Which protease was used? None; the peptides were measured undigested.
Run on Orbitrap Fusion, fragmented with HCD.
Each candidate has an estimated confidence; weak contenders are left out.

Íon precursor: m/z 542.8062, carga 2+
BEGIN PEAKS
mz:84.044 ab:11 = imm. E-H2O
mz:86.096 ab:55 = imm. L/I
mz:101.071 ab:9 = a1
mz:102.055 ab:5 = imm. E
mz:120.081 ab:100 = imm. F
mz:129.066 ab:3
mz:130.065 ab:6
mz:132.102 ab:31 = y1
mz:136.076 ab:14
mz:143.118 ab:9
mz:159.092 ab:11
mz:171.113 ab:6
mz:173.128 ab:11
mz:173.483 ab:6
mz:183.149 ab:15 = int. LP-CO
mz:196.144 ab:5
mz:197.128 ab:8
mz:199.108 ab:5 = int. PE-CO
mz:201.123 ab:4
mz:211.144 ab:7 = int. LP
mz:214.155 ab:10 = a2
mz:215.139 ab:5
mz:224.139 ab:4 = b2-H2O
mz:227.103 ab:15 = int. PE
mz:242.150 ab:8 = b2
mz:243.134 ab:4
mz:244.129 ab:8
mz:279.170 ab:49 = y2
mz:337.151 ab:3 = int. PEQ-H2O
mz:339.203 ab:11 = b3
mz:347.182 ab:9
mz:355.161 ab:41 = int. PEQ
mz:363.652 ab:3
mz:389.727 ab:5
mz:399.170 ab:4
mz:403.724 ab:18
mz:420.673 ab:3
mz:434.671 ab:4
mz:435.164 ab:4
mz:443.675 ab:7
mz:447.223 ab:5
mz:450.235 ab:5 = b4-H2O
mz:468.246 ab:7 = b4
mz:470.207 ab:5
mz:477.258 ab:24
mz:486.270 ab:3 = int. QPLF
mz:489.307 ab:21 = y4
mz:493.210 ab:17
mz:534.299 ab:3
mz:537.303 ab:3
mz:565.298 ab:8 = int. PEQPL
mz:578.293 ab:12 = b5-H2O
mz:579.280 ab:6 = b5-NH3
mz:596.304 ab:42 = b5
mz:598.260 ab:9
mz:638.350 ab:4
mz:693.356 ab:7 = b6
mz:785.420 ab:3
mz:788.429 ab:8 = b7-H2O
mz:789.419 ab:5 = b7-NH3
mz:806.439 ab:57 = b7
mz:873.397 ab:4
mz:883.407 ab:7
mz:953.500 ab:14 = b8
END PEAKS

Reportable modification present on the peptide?
No reportable modification.

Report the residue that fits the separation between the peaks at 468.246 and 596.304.
The difference is 128.058, which corresponds to glutamine (Q), residue mass 128.059.

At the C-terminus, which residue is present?
It is leucine or isoleucine (L/I).

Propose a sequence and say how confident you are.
{"QLPEQPLFL": 0.99}

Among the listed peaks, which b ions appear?
b2, b3, b4, b5, b6, b7 and b8.

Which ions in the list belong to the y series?
y1, y2 and y4.